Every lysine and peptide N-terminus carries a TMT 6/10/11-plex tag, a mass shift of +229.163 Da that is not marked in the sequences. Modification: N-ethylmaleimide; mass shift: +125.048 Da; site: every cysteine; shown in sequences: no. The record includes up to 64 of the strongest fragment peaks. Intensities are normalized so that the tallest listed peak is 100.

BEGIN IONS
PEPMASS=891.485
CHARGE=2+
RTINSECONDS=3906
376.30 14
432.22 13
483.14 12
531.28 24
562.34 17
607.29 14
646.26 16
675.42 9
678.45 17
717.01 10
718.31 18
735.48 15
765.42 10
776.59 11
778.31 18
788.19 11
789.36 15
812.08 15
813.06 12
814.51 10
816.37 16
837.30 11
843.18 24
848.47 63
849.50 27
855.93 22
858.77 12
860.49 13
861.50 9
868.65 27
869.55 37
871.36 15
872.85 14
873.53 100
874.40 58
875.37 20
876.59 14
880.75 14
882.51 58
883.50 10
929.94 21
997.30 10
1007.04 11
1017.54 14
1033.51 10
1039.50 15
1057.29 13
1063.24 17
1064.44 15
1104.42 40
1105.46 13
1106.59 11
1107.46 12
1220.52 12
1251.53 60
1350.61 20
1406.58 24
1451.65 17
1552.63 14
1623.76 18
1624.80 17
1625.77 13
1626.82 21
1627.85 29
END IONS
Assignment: TTVFSCNLGEK
Reliability: 99%
Modified residues: only the fixed ones | Calculated monoisotopic mass: 1780.9435 Da | Bond coverage: 9 of 10 | Measured neutral mass: 1780.955 Da
Assignments: 376.30 = y1, 432.22 = b2, 531.28 = b3, 562.34 = y3, 675.42 = y4, 678.45 = b4, 765.42 = b5, 789.36 = y5, 882.51 = precursor-H2O²⁺, 1017.54 = y6, 1104.42 = y7, 1105.46 = y7+i, 1107.46 = b7, 1220.52 = b8, 1251.53 = y8, 1350.61 = y9, 1406.58 = b10, 1451.65 = y10

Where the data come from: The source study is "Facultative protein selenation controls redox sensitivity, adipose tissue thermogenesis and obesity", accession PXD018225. The sample under study is from Mus musculus. The sample was digested using trypsin. The mass spectrometer used was LTQ Orbitrap Velos, with CID as the fragmentation method. Fragment masses are of low resolution, good to about 0.5 m/z.